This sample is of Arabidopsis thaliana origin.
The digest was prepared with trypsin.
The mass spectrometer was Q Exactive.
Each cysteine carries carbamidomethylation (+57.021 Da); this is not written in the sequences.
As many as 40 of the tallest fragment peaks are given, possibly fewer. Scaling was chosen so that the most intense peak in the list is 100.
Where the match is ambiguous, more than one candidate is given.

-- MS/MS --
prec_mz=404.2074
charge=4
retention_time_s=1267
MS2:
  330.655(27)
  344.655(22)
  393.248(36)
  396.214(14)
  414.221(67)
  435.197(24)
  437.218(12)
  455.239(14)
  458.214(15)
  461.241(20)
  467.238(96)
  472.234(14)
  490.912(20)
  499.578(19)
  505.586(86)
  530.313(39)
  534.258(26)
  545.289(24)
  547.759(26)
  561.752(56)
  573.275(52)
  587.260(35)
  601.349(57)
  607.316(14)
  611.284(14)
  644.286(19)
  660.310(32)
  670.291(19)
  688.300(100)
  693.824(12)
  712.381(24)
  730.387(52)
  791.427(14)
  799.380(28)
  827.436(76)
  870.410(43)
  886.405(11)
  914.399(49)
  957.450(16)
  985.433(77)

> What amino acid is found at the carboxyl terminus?
That is lysine (K).

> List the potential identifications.
VDWRETPEAHVFK (99%)

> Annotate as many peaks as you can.
393.248 → y3
414.221 → y7^2+
435.197 → internal PEAH
455.239 → internal AHVF
458.214 → internal DWR
467.238 → y11^3+
505.586 → y12^3+
530.313 → y4
573.275 → internal WRET
601.349 → y5
607.316 → y10^2+
611.284 → b10^2+
712.381 → y6-18
730.387 → y6
827.436 → y7

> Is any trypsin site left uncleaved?
The enzyme failed to cut after R4, giving a count of 1.

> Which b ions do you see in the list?
b10.